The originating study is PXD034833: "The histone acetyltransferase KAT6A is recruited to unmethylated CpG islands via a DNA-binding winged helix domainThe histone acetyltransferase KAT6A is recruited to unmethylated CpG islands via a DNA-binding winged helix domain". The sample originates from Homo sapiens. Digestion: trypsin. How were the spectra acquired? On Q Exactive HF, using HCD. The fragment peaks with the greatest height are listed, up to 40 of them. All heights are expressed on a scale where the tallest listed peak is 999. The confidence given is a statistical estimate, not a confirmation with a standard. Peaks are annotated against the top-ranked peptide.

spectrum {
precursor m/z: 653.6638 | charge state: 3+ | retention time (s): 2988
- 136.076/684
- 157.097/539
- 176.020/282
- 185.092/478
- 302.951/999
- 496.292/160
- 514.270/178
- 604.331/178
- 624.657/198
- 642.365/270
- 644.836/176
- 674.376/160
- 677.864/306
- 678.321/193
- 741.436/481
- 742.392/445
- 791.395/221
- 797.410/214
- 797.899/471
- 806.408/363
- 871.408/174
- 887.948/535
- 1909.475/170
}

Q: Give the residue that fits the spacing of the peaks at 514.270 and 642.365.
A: The match is lysine (K): gap 128.095, residue mass 128.095.

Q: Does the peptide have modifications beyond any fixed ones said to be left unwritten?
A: No modifications to list.

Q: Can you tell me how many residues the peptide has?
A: Peptide length = 16 residues.

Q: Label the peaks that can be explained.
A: [(514.270, "y4"), (642.365, "y5"), (741.436, "y6"), (496.292, "y8 2+"), (604.331, "y10 2+"), (677.864, "y11 2+"), (742.392, "y12 2+"), (806.408, "y13 2+"), (887.948, "y14 2+"), (185.092, "b2"), (797.410, "y13-H2O 2+"), (797.899, "y13-NH3 2+"), (157.097, "a2"), (136.076, "imm. Y")]

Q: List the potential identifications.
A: {"SPYQEFTDHLVKTHTR": "99%"}

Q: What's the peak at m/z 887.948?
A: Ion: y14 2+. m/z: 887.948. Corresponds to the last 14 residues (YQEFTDHLVKTHTR), charge 2+.